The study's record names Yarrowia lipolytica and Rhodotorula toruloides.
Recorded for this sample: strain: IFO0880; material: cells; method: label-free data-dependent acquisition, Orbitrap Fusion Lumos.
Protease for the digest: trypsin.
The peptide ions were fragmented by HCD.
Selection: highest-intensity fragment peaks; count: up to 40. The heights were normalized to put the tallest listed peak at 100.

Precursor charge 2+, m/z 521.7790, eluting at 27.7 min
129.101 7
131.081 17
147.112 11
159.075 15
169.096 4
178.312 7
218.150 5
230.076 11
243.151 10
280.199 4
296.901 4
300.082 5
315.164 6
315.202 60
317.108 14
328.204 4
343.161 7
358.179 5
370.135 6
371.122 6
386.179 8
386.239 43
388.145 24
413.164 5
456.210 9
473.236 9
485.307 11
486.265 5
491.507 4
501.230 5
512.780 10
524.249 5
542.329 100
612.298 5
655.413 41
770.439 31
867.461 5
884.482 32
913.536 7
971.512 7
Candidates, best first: {"ASNDLGVAPAK": "confident"}
Mods: none
Matched intensity: 83%
Bond coverage: 10 of 10
Residues whose order the peaks leave open: none
Peaks accounted for:
ion	m/z
y1	147.11
y2	218.15
y3	315.20
y4	386.24
y5	485.31
y6	542.33
y7	655.41
y8	770.44
y9	884.48
y10	971.51
y10 2+	486.27
b2	159.08
b4	388.15
b5	501.23
y1-H2O	129.10
y9-NH3	867.46
b4-H2O	370.14
b4-NH3	371.12
a2	131.08
a5	473.24
internal AP	169.10
internal ND	230.08
internal SND	317.11
internal NDL	343.16